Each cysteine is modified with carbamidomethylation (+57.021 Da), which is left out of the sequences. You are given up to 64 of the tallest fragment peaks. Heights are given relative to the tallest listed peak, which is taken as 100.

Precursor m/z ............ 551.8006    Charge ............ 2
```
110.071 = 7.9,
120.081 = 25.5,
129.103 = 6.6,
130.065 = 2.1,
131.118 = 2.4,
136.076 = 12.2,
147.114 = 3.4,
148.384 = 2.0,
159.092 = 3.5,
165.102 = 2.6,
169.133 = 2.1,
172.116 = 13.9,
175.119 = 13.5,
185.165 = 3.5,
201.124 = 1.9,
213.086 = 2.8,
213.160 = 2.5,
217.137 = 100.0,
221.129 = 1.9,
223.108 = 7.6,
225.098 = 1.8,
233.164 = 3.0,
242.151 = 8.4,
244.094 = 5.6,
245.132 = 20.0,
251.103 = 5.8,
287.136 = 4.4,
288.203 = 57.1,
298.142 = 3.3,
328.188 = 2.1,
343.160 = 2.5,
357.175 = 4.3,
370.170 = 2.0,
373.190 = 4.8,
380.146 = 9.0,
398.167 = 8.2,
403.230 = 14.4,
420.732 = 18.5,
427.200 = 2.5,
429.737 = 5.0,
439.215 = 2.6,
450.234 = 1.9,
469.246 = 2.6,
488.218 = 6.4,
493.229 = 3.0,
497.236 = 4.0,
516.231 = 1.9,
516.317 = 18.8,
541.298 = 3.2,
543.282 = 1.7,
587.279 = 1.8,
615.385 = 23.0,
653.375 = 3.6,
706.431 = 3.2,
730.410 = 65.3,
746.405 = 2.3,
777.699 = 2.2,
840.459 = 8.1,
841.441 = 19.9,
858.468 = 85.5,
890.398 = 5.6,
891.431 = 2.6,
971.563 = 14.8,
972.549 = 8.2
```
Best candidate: MLQDVLDLR, 0.75; alternatively MLQDVIDLR, 0.25
I/L variants: identical fragment masses.
Neutral mass: 1101.587 Da
Ion assignments under the best match:
a2 217.137
y7 858.468
y6 730.410
y2 288.203
y5 615.385
b2 245.132
y7-NH3 841.441
y4 516.317
y7-H2O²⁺ 420.732
y3 403.230
y1 175.119
LQ internal 242.151
y7-H2O 840.459
b4 488.218
QD internal 244.094
y7²⁺ 429.737
b3 373.190
LQD internal 357.175
VL-CO internal 185.165
VL internal 213.160
QDV internal 343.160
DVL internal 328.188
p-NH3²⁺ 543.282

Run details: Sample organism: Mus musculus. The sample was digested using trypsin. Instrument: Orbitrap Exploris 480; fragmentation: HCD.